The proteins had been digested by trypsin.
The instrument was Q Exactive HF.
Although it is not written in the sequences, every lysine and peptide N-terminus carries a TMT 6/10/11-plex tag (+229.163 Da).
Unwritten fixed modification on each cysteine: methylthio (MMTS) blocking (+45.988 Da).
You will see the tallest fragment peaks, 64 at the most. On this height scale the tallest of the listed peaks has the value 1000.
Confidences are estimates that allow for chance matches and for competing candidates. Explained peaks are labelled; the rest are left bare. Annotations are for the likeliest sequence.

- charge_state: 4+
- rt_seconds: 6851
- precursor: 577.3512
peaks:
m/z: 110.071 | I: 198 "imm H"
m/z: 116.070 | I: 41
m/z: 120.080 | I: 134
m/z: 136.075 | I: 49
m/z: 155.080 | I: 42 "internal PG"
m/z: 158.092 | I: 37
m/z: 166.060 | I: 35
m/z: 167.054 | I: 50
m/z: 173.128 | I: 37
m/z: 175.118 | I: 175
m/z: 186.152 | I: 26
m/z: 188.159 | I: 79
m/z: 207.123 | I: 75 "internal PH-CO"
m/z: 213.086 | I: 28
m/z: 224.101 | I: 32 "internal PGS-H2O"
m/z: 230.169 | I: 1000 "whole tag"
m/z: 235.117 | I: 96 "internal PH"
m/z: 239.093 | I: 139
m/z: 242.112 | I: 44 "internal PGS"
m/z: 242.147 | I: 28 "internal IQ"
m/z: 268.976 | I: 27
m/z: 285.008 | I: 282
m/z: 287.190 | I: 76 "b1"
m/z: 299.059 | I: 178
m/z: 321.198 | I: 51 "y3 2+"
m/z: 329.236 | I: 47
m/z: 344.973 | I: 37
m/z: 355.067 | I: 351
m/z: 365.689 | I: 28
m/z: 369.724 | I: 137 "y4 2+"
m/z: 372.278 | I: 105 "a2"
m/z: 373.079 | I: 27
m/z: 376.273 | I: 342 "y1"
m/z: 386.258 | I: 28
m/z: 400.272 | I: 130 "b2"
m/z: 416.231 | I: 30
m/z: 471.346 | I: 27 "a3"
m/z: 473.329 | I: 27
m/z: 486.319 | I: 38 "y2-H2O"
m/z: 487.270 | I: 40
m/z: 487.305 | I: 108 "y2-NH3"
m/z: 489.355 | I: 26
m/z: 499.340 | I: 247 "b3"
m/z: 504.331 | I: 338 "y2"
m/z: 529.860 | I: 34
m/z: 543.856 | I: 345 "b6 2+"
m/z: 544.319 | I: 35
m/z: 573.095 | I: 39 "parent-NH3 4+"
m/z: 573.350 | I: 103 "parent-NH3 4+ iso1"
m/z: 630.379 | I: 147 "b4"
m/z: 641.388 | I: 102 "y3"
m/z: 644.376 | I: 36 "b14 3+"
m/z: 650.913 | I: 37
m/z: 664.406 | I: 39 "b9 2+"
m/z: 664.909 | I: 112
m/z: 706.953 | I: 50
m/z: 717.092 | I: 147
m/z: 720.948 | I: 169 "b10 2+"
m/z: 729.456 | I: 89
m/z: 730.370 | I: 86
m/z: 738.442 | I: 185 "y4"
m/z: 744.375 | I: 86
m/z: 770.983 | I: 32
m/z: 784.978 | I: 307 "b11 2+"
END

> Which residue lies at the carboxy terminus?
K, that is, lysine.

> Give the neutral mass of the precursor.
Neutral mass = 4 × (m/z − 1.00728) = 2305.376 Da.

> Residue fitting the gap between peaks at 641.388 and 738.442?
For a gap of 97.054, the match is proline (P), with residue mass 97.053.

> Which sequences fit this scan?
GLVMVKPGSIQPHQK (99%)

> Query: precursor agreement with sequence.
The theoretical m/z is 577.3551, which gives an error of -6.7 ppm.